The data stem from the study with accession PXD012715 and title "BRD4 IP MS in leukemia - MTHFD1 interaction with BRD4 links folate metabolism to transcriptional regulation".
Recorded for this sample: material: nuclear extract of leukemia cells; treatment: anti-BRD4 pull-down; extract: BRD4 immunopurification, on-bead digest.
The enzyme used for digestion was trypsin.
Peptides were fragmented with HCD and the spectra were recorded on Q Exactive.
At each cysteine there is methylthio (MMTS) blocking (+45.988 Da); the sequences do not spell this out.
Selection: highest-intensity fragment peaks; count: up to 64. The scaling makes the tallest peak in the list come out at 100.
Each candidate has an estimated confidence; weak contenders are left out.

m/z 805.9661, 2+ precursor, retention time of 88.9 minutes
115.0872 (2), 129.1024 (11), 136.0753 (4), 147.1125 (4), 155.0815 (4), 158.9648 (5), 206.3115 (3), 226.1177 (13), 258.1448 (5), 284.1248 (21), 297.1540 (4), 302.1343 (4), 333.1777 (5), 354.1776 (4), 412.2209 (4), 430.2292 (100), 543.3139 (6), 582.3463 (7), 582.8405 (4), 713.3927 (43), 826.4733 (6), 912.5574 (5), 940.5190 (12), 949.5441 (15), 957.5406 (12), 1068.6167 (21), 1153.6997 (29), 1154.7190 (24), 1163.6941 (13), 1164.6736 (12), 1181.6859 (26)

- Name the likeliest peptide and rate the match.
  1) RQLSLDINKLPGEK [99%]

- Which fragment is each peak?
    430.2292 y4
  713.3927 b6
  1153.6997 a10
  1181.6859 b10
  1068.6167 b9
  284.1248 PGE internal
  1163.6941 b10-H2O
  1164.6736 b10-NH3
  940.5190 b8
  129.1024 y1-H2O
  582.3463 b10-H2O 2+
  543.3139 y5
  826.4733 b7
  258.1448 y2-H2O
  333.1777 y3
  155.0815 PG internal
  582.8405 b10-NH3 2+
  412.2209 y4-H2O
  147.1125 y1

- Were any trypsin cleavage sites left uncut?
  2: after R1 and K9.

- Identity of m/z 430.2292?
  The peak at m/z 430.2292 is assigned to y4, which represents the last 4 residues (PGEK), charge 1+.

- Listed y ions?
  y1, y3, y4 and y5.